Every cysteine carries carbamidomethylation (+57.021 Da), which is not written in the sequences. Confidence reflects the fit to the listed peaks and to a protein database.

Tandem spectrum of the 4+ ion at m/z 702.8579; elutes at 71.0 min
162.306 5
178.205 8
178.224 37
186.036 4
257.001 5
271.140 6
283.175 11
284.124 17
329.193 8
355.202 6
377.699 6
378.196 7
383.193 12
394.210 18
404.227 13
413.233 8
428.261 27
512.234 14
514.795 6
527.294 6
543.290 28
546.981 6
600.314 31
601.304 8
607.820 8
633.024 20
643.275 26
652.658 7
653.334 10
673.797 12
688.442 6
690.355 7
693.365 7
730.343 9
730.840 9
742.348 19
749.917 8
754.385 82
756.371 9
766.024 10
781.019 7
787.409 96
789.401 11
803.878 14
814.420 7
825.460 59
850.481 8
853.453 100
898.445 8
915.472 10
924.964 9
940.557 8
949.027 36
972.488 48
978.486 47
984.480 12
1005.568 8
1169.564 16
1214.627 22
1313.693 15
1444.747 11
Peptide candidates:
* RTEGVGPGVPGEVEMVK(gg)GQPFDVGPR - 99%
PTMs: a diglycine remnant of ubiquitin on K17 | Formula: C121H194N36O39S | Calculated mass: 2807.4025 Da | Precursor error: +0.0 ppm | Protein: Mitogen-activated protein kinase 3 (MAPK3, P27361) | Protein positions: 16-41 | Species: Homo sapiens | Measured neutral mass: 2807.402 Da | Order not shown by the fragments: R1-V5, P7-G8, P10-G11, E12-E14, F21-D22, G24-R26
Peaks accounted for: 284.124 -> internal PGE, 329.193 -> y3, 377.699 -> b8 2+, 383.193 -> internal VPGE, 394.210 -> y7 2+, 428.261 -> y4, 512.234 -> internal PGEVE, 527.294 -> internal VK(gg)GQ, 543.290 -> b5, 600.314 -> b6, 601.304 -> y15 3+, 607.820 -> y10 2+, 643.275 -> internal PGEVEM, 652.658 -> y17 3+, 690.355 -> y6, 754.385 -> b8, 787.409 -> y7, 825.460 -> a9, 853.453 -> b9, 898.445 -> y8-NH3, 915.472 -> y8, 972.488 -> y9, 978.486 -> y17 2+, 1214.627 -> y10, 1313.693 -> y11, 1444.747 -> y12

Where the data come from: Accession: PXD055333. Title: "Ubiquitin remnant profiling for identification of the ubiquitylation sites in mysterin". The sample is from Homo sapiens. Sample details: strain: HEK293T; material: cells; genotype: mysterin wild type overexpression; extract: K-ε-GG ubiquitin remnant peptide enrichment. enzyme=trypsin. Spectra were acquired by HCD fragmentation; the instrument was Orbitrap Fusion Lumos.